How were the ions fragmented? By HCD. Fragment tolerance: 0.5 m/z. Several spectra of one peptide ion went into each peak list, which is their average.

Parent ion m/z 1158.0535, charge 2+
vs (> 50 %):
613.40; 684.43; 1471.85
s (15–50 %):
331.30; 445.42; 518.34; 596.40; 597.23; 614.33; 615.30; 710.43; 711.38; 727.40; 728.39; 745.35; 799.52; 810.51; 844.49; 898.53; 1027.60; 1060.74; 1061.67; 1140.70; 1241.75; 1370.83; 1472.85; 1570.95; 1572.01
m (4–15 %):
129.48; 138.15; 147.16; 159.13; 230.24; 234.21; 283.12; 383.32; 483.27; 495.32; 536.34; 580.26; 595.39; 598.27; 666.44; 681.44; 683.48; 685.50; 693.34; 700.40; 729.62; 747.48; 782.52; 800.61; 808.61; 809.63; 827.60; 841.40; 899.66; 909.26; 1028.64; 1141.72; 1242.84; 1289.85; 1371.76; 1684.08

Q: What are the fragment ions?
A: y1+ (147.16), y2+ (234.21), y3+ (331.30), y4+ (445.42), y6+ (613.40), y7+ (684.43), y8+ (799.52), y9+ (898.53), y10+ (1027.60), y11+ (1140.70), y12+ (1241.75), y13+ (1370.83), y14+ (1471.85), y15+ (1570.95), y16+ (1684.08), b6+ (518.34), b8+ (745.35), b9+ (844.49), y6-H2O+ (595.39), y6-NH3+ (596.40), y7-H2O+ (666.44), y8-NH3+ (782.52), b7-NH3+ (615.30), b8-H2O+ (727.40), b8-NH3+ (728.39), b9-NH3+ (827.60), y7+ isotope (685.50), y8+ isotope (800.61), y9+ isotope (899.66), y10+ isotope (1028.64), y11+ isotope (1141.72), y12+ isotope (1242.84), y13+ isotope (1371.76), y14+ isotope (1472.85), y15+ isotope (1572.01)

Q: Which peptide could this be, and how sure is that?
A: {"SGSGNDNLVTETLEVDAPANPSK": "secure"}

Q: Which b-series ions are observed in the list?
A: b6, b8 and b9.

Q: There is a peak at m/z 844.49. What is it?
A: The peak at m/z 844.49 is the ion b9+, which here means the first 9 residues (SGSGNDNLV), charge 1+.